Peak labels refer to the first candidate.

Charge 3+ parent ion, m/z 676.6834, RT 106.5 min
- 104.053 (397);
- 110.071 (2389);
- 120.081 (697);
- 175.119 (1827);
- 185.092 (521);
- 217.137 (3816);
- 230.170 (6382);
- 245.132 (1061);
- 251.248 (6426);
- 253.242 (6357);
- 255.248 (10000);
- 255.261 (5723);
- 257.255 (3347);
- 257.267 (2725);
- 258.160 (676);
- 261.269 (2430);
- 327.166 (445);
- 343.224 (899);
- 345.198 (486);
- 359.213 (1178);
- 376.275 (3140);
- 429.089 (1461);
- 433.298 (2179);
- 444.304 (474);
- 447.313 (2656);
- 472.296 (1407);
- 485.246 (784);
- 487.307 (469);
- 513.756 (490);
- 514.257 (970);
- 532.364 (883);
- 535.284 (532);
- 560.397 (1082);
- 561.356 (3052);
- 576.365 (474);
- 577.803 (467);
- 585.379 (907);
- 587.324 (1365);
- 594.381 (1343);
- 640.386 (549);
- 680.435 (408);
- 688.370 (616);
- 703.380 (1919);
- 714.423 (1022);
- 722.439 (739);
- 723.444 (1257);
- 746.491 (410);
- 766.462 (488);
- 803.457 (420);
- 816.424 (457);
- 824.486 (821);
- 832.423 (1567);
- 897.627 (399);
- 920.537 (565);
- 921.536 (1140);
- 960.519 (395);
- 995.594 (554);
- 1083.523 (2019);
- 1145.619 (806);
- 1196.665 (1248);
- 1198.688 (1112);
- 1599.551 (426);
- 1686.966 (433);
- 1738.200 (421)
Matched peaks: 104.053 immonium M, 120.081 immonium F, 230.170 intact tag, 345.198 b1, 376.275 y1, 433.298 y2, 532.364 y3, 587.324 b3, 688.370 b4, 766.462 y5, 816.424 b5, 960.519 y7-H2O
Assignment: [TMT6plex]-DLETQM[Oxidation]SDPSFVGK[TMT6plex]
How sure: probable, 90%
Modifications: a TMT 6/10/11-plex tag on the N-terminus, oxidation on M6 and a TMT 6/10/11-plex tag on K14
Monoisotopic mass: 2027.0287 Da
Share of listed intensity explained: 17%
Protein: Phosphoglucomutase 1 (A0A3Q2CA10)
Location: 443-456
Organism: Cyprinodon variegatus
Residues the ladder does not order: L2-E3, M6-P9, S10-F11

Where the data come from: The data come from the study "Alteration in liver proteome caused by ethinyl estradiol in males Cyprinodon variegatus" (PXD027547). Sample origin: Cyprinodon variegatus. Experimental condition: run type: fraction series; material: liver; sex: male; TMT mix: 5 ethinyl estradiol 100 ng/L pools and 5 solvent control (DMSO) pools; time: 7 days exposure. The proteins had been digested by trypsin. Instrument used: LTQ Orbitrap Elite.